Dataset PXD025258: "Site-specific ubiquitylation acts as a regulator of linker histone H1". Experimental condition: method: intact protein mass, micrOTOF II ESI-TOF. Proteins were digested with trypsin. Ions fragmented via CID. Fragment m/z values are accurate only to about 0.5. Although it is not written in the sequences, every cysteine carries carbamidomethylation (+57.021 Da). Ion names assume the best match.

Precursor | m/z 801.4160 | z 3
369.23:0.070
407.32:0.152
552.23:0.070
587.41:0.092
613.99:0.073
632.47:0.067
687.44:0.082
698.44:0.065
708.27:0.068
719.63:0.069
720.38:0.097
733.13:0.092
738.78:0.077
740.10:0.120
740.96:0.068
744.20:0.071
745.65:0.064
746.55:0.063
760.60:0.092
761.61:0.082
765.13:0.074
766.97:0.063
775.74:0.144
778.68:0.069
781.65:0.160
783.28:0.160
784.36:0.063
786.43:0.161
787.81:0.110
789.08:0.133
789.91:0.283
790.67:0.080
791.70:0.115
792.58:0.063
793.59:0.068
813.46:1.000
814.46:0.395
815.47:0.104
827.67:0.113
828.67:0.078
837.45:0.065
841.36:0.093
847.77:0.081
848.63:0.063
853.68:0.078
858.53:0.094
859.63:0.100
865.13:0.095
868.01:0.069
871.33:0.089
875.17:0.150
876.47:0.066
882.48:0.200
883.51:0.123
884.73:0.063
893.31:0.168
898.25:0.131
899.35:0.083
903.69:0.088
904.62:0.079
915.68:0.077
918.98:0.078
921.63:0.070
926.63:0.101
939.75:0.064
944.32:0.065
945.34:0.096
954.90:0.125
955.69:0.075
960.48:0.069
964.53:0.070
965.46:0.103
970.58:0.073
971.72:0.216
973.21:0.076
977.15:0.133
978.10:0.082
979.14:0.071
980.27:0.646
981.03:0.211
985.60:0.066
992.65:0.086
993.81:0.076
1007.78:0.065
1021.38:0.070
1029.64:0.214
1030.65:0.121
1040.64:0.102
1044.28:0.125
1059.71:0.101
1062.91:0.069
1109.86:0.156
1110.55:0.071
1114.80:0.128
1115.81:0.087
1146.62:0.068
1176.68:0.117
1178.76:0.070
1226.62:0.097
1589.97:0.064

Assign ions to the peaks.
587.41: y4, 813.46: y6 +PE, 407.32: y6^2+, 926.63: y7 +L, 1040.64: y8 +N, 1226.62: y10 +GE, 613.99: y10^2+, 687.44: y11^2+ +F, 980.27: y16^2+, 1044.28: y17^2+ +K, 1109.86: y18^2+ +M, 783.28: b7, 882.48: b8 +V, 1029.64: b9 +F, 1176.68: b10 +F, 1589.97: b14, 1114.80: b19^2+, 698.44: y5-H2O, 786.43: b14-H2O^2+, 784.36: b7 M+1, 814.46: y6 M+1, 883.51: b8 M+1, 1030.65: b9 M+1

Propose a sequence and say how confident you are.
AIMKPEIVFFGENLPEQFHR, very high, 99%

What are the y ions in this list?
y4, y6, y7, y8, y10, y11, y16, y17 and y18.